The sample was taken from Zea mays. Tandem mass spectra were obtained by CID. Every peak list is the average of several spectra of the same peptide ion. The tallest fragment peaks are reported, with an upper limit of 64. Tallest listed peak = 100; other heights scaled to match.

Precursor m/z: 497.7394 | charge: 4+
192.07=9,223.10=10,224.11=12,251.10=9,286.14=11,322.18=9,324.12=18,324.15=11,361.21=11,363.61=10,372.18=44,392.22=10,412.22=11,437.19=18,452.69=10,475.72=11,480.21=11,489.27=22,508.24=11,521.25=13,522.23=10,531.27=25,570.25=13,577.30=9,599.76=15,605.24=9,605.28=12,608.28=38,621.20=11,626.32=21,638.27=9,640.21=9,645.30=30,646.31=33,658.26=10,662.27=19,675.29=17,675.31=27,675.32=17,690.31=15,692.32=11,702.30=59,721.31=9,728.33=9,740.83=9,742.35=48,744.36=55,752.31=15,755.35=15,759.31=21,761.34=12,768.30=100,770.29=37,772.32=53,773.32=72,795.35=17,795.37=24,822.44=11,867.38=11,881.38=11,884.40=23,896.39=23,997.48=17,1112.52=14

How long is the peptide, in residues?
The peptide has 18 residues.

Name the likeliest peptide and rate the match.
ALAHDPSSPDIEEHENVK
How sure: confident, 99%

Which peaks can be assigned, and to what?
608.28 b12-H2O 2+ | 884.40 y7 | 489.27 y4 | 626.32 y5 | 997.48 y8 | 755.35 y6 | 1112.52 y9 | 605.28 y10 2+ | 761.34 b8-H2O | 508.24 b5 | 867.38 y7-NH3 | 692.32 b7 | 740.83 y13 2+

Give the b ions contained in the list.
b5 and b7.

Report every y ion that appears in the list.
y4, y5, y6, y7, y8, y9, y10 and y13.

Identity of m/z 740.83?
That's y13 2+ at m/z 740.83, in other words the last 13 residues (PSSPDIEEHENVK), charge 2+.